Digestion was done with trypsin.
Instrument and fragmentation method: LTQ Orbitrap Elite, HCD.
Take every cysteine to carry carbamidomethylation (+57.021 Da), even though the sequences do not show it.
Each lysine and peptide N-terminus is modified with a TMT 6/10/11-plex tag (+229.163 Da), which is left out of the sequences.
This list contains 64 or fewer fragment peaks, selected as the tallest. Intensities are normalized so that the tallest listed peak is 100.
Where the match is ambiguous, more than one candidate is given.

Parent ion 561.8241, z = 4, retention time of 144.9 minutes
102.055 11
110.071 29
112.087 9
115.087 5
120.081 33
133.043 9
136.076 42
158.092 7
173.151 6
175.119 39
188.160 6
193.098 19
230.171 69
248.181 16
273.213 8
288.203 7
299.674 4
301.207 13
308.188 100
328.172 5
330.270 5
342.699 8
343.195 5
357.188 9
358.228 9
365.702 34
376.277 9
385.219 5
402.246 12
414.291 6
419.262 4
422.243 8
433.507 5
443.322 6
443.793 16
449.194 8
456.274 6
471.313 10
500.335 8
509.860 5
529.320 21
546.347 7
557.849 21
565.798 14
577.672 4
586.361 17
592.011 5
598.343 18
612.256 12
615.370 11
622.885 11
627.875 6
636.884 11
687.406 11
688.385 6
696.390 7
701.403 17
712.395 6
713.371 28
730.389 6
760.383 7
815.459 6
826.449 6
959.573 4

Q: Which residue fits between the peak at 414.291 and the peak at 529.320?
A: It works out to 115.029, which fits aspartate (D) (residue mass 115.027).

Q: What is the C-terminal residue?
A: Arginine (R).

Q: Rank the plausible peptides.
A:
1. ALDKLDGTEIN(+0.98)GRNIR [99%]

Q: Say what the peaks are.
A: y5^2 at 308.188 | intact tag at 230.171 | y1 at 175.119 | y6^2 at 365.702 | y6-NH3 at 713.371 | b3 at 529.320 | b6^2 at 557.849 | y5-NH3 at 598.343 | b9^2 at 701.403 | b7^2 at 586.361 | b4^2 at 443.793 | y10^2 at 565.798 | b1 at 301.207 | y3 at 402.246 | y5 at 615.370 | immonium E at 102.055 | b8^2 at 636.884 | y6-NH3^2 at 357.188 | immonium R-NH3 at 112.087 | y7^2 at 422.243 | b5^2 at 500.335 | a1 at 273.213 | y1-NH3 at 158.092 | y2 at 288.203 | y6 at 730.389 | y7-NH3 at 826.449 | b2 at 414.291 | b8-H2O^2 at 627.875 | b11^2 at 815.459 | internal GRN at 328.172 | y3-NH3 at 385.219 | y5-NH3^2 at 299.674

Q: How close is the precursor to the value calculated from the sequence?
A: Theoretical m/z = 561.8233, thus error = +1.5 ppm.

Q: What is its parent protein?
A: Serine/arginine-rich splicing factor 6 (Srsf6, Q3TWW8), residues 162 to 177.

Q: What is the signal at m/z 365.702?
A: The peak at m/z 365.702 belongs to y6^2, i.e. the last 6 residues (NGRNIR), charge 2+.